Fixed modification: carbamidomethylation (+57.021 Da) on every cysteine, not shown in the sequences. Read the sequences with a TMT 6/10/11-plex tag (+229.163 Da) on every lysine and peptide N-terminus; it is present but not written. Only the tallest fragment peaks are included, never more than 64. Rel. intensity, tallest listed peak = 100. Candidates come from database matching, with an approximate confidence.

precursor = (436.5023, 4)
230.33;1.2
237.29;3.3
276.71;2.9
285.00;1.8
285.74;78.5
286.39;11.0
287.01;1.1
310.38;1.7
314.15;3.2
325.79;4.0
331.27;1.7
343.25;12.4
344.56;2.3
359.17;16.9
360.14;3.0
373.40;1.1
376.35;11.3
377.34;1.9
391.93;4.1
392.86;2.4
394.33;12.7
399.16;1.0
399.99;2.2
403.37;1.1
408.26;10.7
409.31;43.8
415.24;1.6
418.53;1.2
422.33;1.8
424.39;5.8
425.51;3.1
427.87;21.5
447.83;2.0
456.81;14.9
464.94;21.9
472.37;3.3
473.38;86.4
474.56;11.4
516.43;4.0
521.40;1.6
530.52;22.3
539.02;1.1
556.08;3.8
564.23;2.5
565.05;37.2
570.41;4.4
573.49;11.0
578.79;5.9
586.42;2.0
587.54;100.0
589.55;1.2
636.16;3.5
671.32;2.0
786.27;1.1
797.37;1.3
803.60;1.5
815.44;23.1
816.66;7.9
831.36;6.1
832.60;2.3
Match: IPE(-h2o)TYPFNPPK, uncertain, 55%; IPET(-h2o)YPFNPPK, outside chance, 25%; anything else, outside chance, 20%
Localization is not certain.
What each peak is, taking the likeliest candidate:
- y1, 376.35
- y2, 473.38
- y2^2, 237.29
- y3, 570.41
- y3^2, 285.74
- y5, 831.36
- y6^2, 464.94
- b1, 343.25
- b5, 815.44
- b5^2, 408.26
- b6^2, 456.81
- b7^2, 530.52
- b8^2, 587.54
- y1-NH3, 359.17
- b6-H2O^2, 447.83
- y1-NH3 iso1, 360.14
- y1 iso1, 377.34
- y2 iso1, 474.56

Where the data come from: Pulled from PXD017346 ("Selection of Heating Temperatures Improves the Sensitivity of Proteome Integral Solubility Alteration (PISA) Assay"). The specimen is from Homo sapiens. Conditions of this sample: material: cell line lysate. Proteins were cut into peptides with trypsin. Precursors were fragmented using CID; instrument: Orbitrap Fusion. Fragment masses are of low resolution, good to about 0.5 m/z.